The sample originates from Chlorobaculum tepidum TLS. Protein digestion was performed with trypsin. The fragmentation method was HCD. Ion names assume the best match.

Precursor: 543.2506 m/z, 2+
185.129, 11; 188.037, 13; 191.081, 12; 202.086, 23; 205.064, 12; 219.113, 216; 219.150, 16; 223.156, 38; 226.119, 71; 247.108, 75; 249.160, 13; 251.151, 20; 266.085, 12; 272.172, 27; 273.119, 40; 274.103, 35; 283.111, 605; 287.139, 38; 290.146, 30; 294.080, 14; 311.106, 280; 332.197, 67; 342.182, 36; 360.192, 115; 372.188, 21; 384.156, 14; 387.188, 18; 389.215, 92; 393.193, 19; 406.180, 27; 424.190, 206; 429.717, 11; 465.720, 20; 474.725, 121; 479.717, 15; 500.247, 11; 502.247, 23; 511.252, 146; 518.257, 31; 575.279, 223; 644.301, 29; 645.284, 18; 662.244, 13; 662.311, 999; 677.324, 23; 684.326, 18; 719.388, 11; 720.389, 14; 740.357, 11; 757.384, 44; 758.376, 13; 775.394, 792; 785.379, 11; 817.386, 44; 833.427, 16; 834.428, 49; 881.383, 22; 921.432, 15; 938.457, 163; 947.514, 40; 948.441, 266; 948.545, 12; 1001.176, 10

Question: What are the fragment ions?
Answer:
ion	m/z
b2-CH4SO	247.108
y2-NH3	273.119
SGE internal	274.103
a2	283.111
y2	290.146
b2	311.106
b3-CH4SO	360.192
y3-NH3	372.188
LSGE internal	387.188
y3	389.215
b3-H2O	406.180
b3	424.190
y4-H2O	500.247
precursor-CH4SO(2+)	511.252
y4	518.257
y5	575.279
y6-H2O	644.301
y6-NH3	645.284
y6	662.311
y7-H2O	757.384
y7-NH3	758.376
y7	775.394
y8-NH3	921.432
y8	938.457

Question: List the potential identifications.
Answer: M[Oxidation]YLSGEVDR
Chance of being right: 99%

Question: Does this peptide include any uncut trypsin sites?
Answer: None present.

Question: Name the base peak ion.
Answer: At m/z 662.311: y6, corresponding to the last 6 residues (SGEVDR), charge 1+.

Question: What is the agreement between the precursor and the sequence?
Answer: With a calculated m/z of 543.2502, the error comes to +0.7 ppm.